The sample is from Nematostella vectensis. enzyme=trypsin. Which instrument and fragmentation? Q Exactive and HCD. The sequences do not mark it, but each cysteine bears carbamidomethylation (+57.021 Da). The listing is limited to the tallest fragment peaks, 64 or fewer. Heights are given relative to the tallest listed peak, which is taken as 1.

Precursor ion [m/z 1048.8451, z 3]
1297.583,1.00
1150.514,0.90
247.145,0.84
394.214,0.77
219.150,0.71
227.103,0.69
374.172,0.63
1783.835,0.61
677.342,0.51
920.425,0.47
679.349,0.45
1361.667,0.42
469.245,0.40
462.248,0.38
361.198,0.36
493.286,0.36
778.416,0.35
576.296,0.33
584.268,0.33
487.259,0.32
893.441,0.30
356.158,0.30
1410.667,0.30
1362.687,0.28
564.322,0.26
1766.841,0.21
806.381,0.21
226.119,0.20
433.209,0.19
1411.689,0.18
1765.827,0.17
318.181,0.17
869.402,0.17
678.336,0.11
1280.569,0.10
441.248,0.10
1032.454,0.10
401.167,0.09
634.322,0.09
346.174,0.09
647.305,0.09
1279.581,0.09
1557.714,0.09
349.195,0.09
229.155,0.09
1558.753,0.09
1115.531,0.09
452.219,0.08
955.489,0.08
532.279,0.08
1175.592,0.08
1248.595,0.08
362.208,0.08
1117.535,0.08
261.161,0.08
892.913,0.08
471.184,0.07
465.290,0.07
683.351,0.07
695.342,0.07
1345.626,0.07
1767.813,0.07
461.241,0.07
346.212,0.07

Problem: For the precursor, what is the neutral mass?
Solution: With 1.00728 as the proton mass, (m/z − 1.00728) × 3 = 3143.513 Da.

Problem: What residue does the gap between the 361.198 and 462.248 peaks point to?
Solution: Gap: 101.050 | Match: threonine (T) | Residue mass: 101.048

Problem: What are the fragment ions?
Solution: y2 361.198, y3 462.248, y4 576.296, y5 677.342, y6 806.381, y7 920.425, y9 1150.514, y10 1297.583, y11 1410.667, y14 1783.835, b2 247.145, b3 394.214, b4 493.286, b5 564.322, b6 679.349, b7 778.416, b8 893.441, b12 1248.595, b13 1361.667, y8-NH3 1032.454, y10-H2O 1279.581, y10-NH3 1280.569, y14-H2O 1765.827, y19-H2O++ 1117.535, a2 219.150, a4 465.290, int(PE) 227.103, int(FL) 261.161, int(FVA) 318.181, int(VFV) 346.212, int(PSGN) 356.158, int(LFT) 362.208, int(PEF) 374.172, int(ADVD) 401.167, int(FVAD) 433.209, int(PSGNL) 469.245, int(LPEF) 487.259, int(PEFLF) 634.322, y14-H2O isotope 1766.841

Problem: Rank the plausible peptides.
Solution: FVFVADVDPSGNLPEFLFTENETNTWR
Conf.: 99%

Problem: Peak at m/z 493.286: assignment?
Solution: m/z: 493.286 | Ion: b4 | Description: the first 4 residues (FVFV), charge 1+

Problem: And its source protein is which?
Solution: Mannosylglycerate hydrolase MGH1-like glycoside hydrolase domain-containing protein (NEMVEDRAFT_v1g208515, A7S8Q7), residues 259 to 285.

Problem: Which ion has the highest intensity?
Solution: m/z: 1297.583 | Ion: y10 | Description: the last 10 residues (FTENETNTWR), charge 1+

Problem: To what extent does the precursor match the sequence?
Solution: The computed m/z is 1048.8365; the error is therefore +8.2 ppm.